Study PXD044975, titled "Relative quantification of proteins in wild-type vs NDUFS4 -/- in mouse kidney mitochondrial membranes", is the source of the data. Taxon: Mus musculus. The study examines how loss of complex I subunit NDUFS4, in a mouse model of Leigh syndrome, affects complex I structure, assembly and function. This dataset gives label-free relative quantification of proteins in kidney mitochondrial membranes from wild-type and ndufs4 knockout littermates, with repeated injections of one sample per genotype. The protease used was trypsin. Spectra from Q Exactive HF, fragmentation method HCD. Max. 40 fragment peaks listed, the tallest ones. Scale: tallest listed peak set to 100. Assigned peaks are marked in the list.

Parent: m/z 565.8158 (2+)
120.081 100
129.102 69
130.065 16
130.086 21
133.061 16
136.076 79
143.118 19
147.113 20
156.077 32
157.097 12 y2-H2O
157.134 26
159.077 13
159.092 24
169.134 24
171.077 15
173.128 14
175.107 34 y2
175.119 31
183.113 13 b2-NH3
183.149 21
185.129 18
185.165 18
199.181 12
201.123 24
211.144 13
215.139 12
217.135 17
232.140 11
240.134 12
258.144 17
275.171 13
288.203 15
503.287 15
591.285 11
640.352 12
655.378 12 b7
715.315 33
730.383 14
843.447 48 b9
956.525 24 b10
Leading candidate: KADIGVAMGIVG
Reliability: 75%
Measured neutral mass: 1129.617 Da